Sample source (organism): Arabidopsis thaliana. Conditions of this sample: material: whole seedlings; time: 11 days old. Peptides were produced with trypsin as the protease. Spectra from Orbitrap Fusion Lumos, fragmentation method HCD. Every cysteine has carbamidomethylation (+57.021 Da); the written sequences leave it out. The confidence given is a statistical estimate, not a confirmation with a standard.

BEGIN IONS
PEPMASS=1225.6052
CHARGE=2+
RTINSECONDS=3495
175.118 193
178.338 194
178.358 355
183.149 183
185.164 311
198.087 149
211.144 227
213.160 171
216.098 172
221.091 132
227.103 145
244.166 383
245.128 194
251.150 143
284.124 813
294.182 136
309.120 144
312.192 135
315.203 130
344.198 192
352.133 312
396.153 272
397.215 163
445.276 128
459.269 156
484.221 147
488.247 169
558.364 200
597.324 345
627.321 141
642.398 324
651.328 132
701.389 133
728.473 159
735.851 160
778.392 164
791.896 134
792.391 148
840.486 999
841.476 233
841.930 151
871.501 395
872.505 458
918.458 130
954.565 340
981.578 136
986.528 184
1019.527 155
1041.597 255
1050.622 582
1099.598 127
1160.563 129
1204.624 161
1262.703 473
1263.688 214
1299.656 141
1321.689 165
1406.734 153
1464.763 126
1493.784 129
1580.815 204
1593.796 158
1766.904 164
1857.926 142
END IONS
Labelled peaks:
* 244.166 = y2 +PK
* 315.203 = y3 +A
* 840.486 = y8
* 1050.622 = y10 +PI
* 1262.703 = y12 +PD
* 1406.734 = y14 +GS
* 1493.784 = y15 +S
* 1580.815 = y16 +S
* 221.091 = b2 +GY
* 352.133 = b3 +M
* 597.324 = internal-PLSDLA
Match: GYMVSFGQSSGSPDPIPLSDLAPK
Certainty: probable, 90%
Not ruled out: none found
Modified residues: none
Molecular formula: C109H168N26O36S
Calculated monoisotopic mass: 2449.1835 Da
Precursor error: +5.0 ppm
Bond coverage: 10 of 23
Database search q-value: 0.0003
Source protein: Probable quinone oxidoreductase (At5g61510, A0A5S9YGR8)
Taxon: Arabidopsis thaliana
Neutral mass: 2449.196 Da
Order not shown by the fragments: G1-Y2, V4-Q8, G11-S12, P13-D14, P15-I16, P17-L21, P23-K24